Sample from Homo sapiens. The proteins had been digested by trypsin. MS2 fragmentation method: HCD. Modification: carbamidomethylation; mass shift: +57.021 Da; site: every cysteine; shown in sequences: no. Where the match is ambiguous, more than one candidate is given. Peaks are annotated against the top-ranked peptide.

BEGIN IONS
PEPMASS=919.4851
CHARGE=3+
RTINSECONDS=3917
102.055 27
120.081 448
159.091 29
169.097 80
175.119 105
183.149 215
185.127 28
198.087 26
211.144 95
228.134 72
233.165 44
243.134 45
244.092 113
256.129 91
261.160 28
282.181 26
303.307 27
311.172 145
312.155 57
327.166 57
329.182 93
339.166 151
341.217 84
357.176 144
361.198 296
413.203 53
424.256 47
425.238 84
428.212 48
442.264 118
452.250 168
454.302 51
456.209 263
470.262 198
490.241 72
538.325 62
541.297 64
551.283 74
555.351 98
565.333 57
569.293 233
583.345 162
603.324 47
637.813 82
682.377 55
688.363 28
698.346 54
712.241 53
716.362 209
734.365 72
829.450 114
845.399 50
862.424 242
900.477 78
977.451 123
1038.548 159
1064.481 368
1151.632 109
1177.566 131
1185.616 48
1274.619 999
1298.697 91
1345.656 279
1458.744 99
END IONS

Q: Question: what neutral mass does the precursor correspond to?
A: In daltons, 2755.433, from (m/z − 1.00728) × 3.

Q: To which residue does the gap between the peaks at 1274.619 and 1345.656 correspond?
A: Observed 71.037, residue mass 71.037, matched to alanine (A).

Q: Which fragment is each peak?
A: 175.12 -> y1 | 361.20 -> y2 | 490.24 -> y3 | 603.32 -> y4 | 734.37 -> y5 | 862.42 -> y6 | 977.45 -> y7 | 1064.48 -> y8 | 1177.57 -> y9 | 1274.62 -> y10 | 637.81 -> y10++ | 1345.66 -> y11 | 1458.74 -> y12 | 244.09 -> b3 | 357.18 -> b4 | 470.26 -> b5 | 583.35 -> b6 | 1038.55 -> b11 | 1151.63 -> b12 | 1298.70 -> b13 | 845.40 -> y6-NH3 | 339.17 -> b4-H2O | 452.25 -> b5-H2O | 565.33 -> b6-H2O | 102.06 -> a1 | 329.18 -> a4 | 442.26 -> a5 | 555.35 -> a6 | 169.10 -> int. PA | 183.15 -> int. LP-CO | 185.13 -> int. IA | 211.14 -> int. LP | 228.13 -> int. GGL | 233.17 -> int. LF-CO | 243.13 -> int. EL | 256.13 -> int. PAS | 261.16 -> int. LF | 282.18 -> int. LPA | 327.17 -> int. PASA | 341.22 -> int. GGLL | 413.20 -> int. PISD | 456.21 -> int. PASAE | 569.29 -> int. PASAEL | 120.08 -> imm. F | 159.09 -> imm. W

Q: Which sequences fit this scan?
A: EGGLLLPASAELFIAPISDQMLEWR
Confidence: 99%
Next best: none

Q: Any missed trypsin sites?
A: None were missed.

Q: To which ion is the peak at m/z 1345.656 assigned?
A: Ion y11 is the peak at m/z 1345.656: the last 11 residues (APISDQMLEWR), charge 1+.

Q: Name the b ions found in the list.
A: b3, b4, b5, b6, b11, b12 and b13.

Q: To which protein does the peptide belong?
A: Protein arginine N-methyltransferase 6 (PRMT6, Q96LA8), residues 180 to 204.